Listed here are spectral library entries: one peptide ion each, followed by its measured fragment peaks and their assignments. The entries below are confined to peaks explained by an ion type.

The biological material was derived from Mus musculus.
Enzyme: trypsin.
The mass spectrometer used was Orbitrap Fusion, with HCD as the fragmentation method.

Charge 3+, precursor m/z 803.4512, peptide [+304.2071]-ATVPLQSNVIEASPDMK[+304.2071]
peak 305.215 / 151 = whole tag
peak 339.204 / 290 = internal-PLQ
peak 376.253 / 87 = b1
peak 451.322 / 463 = y1
peak 477.301 / 186 = b2
peak 548.375 / 349 = a3
peak 558.359 / 102 = b3-H2O
peak 576.370 / 999 = b3
peak 582.361 / 170 = y2
peak 639.352 / 96 = internal-PLQSNV
peak 697.387 / 102 = y3
peak 786.508 / 278 = b5
peak 794.443 / 561 = y4
peak 881.475 / 157 = y5
peak 914.567 / 115 = b6
peak 952.510 / 118 = y6
peak 1115.640 / 90 = b8
How sure: 99%